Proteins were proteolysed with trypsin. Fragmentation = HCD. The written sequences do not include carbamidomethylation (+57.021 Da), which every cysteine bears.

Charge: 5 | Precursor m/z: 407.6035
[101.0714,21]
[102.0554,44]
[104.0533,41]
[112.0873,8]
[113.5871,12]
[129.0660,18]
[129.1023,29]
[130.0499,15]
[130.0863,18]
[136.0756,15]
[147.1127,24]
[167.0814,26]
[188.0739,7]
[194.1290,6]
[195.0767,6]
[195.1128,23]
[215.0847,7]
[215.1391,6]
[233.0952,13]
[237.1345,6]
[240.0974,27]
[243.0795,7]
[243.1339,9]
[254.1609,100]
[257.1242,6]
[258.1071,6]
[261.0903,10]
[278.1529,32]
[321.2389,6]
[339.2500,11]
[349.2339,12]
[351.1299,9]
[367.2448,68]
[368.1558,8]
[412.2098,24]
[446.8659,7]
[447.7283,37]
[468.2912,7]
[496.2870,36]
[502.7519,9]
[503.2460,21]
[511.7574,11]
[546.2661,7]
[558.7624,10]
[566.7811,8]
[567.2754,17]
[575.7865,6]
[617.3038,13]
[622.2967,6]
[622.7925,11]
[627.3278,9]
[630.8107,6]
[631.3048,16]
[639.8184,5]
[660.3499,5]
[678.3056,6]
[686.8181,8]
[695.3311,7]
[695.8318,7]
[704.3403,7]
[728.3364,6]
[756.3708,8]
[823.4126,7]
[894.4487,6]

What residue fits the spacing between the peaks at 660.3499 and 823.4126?
Gap: 163.0627 | Match: tyrosine (Y) | Residue mass: 163.0633

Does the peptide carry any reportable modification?
No, there is none to report.

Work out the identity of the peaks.
m/z 147.1127: y1
m/z 278.1529: y2
m/z 660.3499: y5
m/z 823.4126: y6
m/z 412.2098: y6^2+
m/z 894.4487: y7
m/z 447.7283: y7^2+
m/z 511.7574: y8^2+
m/z 575.7865: y9^2+
m/z 639.8184: y10^2+
m/z 704.3403: y11^2+
m/z 254.1609: b2
m/z 367.2448: b3
m/z 496.2870: b4
m/z 627.3278: b5
m/z 756.3708: b6
m/z 129.1023: y1-H2O
m/z 130.0863: y1-NH3
m/z 502.7519: y8-H2O^2+
m/z 503.2460: y8-NH3^2+
m/z 566.7811: y9-H2O^2+
m/z 567.2754: y9-NH3^2+
m/z 630.8107: y10-H2O^2+
m/z 631.3048: y10-NH3^2+
m/z 695.3311: y11-H2O^2+
m/z 237.1345: b2-NH3
m/z 349.2339: b3-H2O
m/z 339.2500: a3
m/z 468.2912: a4
m/z 215.1391: int(LE-CO)
m/z 233.0952: int(EM-CO)
m/z 240.0974: int(EQ-H2O)
m/z 243.0795: int(EM-H2O)
m/z 243.1339: int(LE)
m/z 257.1242: int(QQ)
m/z 258.1071: int(EQ)
m/z 261.0903: int(EM)
m/z 546.2661: int(YRPE)
m/z 101.0714: imm Q
m/z 102.0554: imm E
m/z 104.0533: imm M
m/z 112.0873: imm R-NH3
m/z 136.0756: imm Y
m/z 695.8318: y11-H2O^2+ isotope

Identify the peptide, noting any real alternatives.
RPLEMEQQQAYRPEMK (99%)

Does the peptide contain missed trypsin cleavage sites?
No, none.

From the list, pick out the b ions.
b2, b3, b4, b5 and b6.